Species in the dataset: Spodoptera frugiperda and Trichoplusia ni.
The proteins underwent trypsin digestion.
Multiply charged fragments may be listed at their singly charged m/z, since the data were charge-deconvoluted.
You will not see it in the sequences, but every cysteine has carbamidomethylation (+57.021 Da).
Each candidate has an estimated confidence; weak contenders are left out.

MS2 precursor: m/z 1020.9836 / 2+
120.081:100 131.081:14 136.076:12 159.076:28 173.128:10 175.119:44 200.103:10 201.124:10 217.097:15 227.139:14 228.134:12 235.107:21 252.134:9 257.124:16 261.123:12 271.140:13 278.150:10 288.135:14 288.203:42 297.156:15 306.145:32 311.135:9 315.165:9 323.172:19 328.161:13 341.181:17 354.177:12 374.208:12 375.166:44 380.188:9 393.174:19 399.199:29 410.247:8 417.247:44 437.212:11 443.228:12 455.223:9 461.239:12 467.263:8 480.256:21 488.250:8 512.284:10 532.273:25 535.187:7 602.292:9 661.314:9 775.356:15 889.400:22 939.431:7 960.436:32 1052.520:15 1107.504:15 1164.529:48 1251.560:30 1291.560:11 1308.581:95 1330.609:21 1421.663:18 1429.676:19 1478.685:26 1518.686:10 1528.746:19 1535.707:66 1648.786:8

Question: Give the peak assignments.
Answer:
175.12 y1
288.20 y2
417.25 y3
532.27 y4
661.31 y5
775.36 y6
889.40 y7
960.44 y8
1107.50 y9
1164.53 y10
1251.56 y11
1308.58 y12
1421.66 y13
1478.69 y14
1535.71 y15
1648.79 y16
159.08 b2
306.15 b3
393.17 b4
1291.56 y12-17
1518.69 y15-17
288.14 b3-18
375.17 b4-18
488.25 b5-18
602.29 b7-18
131.08 a2
278.15 a3
173.13 SL-28 internal
201.12 SL internal
217.10 FS-18 internal
228.13 LGG internal
235.11 FS internal
315.17 SLGG internal
120.08 immonium F

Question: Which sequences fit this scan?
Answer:
1. SAFSLGGLGSGFANNEDELR	firm, 99%

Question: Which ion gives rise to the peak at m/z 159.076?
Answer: At m/z 159.076 the ion is b2, which denotes the first 2 residues (SA), charge 1+.